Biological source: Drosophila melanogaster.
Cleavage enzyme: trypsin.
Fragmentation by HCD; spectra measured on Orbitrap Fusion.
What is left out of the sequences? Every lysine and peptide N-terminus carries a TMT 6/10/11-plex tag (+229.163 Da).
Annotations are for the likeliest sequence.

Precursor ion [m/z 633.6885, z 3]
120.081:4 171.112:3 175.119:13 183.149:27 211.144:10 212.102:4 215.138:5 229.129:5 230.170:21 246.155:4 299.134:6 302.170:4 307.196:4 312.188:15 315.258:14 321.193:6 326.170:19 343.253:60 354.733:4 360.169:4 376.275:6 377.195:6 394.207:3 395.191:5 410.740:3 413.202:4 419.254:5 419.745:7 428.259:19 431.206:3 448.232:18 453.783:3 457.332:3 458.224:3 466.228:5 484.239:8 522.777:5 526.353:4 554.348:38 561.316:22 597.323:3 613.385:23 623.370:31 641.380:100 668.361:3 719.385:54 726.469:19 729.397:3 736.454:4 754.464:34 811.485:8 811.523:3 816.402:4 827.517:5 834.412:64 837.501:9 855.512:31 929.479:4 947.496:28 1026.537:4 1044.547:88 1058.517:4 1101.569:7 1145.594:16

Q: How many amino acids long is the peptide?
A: Its length is 16 residues.

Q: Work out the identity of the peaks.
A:
  175.119 y1 +R
  246.155 y2 +A
  377.195 y3 +M
  448.232 y4 +A
  561.316 y5 +I
  719.385 y7 +SA
  834.412 y8 +D
  947.496 y9 +L
  1044.547 y10 +P
  522.777 y10(2+)
  1145.594 y11 +T
  343.253 b1 +L
  554.348 b3 +PN
  641.380 b4 +S
  754.464 b5 +I
  855.512 b6 +T
  229.129 y2-NH3
  360.169 y3-NH3
  431.206 y4-NH3
  816.402 y8-H2O
  929.479 y9-H2O
  1026.537 y10-H2O
  623.370 b4-H2O
  736.454 b5-H2O
  837.501 b6-H2O
  315.258 a1
  526.353 a3
  613.385 a4
  726.469 a5
  827.517 a6
  183.149 PL-CO internal
  211.144 PL internal
  212.102 PN internal
  215.138 IT internal
  299.134 PNS internal
  302.170 SIT internal
  312.188 ITP internal
  326.170 PLD internal
  413.202 PLDS internal
  484.239 PLDSA internal
  597.323 PLDSAI internal
  230.170 tag ion

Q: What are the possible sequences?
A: LPNSITPLDSAIAMAR, probability 99%

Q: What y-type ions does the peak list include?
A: y1, y2, y3, y4, y5, y7, y8, y9, y10 and y11.